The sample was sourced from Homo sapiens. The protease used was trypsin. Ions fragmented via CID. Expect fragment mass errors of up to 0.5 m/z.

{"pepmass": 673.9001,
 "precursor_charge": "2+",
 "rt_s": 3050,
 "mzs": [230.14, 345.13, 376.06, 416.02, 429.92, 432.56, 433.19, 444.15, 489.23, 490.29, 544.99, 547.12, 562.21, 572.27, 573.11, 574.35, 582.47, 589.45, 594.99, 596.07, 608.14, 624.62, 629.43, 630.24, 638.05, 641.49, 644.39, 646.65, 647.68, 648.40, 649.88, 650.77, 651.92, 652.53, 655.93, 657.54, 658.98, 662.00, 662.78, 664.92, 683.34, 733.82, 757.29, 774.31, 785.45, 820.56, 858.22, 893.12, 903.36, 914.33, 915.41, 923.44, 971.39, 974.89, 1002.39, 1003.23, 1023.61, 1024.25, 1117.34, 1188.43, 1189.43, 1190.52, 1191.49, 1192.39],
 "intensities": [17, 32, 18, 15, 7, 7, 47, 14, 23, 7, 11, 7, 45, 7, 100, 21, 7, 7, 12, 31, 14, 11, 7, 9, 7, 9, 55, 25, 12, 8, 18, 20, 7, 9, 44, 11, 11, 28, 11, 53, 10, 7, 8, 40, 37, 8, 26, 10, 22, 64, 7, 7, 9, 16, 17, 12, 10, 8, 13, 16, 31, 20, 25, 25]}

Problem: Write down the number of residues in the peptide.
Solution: Peptide length = 8 residues.

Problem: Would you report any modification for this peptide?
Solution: Yes, it is modified: a TMT 6/10/11-plex tag on the N-terminus and a TMT 6/10/11-plex tag on K8.

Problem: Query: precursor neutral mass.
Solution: Neutral mass: 1345.786 Da; formula: (m/z − 1.00728) × 2.

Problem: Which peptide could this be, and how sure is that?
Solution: [TMT6plex]-DVEVLEGK[TMT6plex] - almost certain

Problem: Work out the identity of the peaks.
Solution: b1 (345.13) | y1 (376.06) | a2 or y2-17 (416.02) | y2 (433.19) | b2 (444.15) | y3 (562.21) | b3 (573.11) | precursor-18^2 (664.92) | y5-17 or a5 (757.29) | y5 (774.31) | b5 (785.45) | y6 (903.36) | b6 (914.33) | b6 13C (915.41) | b7 (971.39) | y7 (1002.39) | y7 13C (1003.23)

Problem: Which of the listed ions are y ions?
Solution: y1, y2, y3, y5, y6 and y7.

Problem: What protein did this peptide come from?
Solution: Ankyrin-2 (ANK2, Q01484), residues 1372 to 1379.